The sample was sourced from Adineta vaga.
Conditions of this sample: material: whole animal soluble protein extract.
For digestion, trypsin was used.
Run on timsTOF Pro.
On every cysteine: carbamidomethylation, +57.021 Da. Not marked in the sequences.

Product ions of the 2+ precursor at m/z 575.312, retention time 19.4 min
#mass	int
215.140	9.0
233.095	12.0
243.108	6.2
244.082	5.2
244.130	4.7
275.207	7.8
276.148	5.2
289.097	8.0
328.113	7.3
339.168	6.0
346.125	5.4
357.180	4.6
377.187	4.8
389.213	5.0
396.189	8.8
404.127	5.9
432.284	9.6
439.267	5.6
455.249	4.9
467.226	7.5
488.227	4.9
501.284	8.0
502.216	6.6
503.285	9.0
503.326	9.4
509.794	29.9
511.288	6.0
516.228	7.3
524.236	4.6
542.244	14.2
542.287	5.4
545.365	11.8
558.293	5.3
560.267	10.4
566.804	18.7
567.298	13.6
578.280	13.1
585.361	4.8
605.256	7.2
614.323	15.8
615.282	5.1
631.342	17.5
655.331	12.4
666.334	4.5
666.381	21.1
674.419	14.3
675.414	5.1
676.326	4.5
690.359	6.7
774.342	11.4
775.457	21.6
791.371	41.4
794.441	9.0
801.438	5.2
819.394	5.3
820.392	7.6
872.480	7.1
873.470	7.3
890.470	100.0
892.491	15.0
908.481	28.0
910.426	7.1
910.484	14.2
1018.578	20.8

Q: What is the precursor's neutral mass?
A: 1148.609 Da, i.e. (m/z − 1.00728) × 2.

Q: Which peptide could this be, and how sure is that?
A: MKDTEITIAK
ID confidence: almost certain

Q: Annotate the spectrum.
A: 328.113 [int DTE-H2O], 346.125 [int DTE], 432.284 [y4], 501.284 [y9-NH3^2], 509.794 [y9^2], 545.365 [y5], 566.804 [prec-NH3^2], 605.256 [b5], 674.419 [y6], 775.457 [y7], 819.394 [b7], 872.480 [y8-H2O], 873.470 [y8-NH3], 890.470 [y8], 1018.578 [y9]

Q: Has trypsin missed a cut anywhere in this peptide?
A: Missed after K2; count 1.

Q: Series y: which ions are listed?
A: y4, y5, y6, y7, y8 and y9.

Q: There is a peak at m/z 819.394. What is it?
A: The signal at m/z 819.394 corresponds to b7, namely the first 7 residues (MKDTEIT), charge 1+.

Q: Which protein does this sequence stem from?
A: Uncharacterized protein (XAT740_LOCUS55544, A0A816F2P8, Adineta ricciae), residues 672 to 681.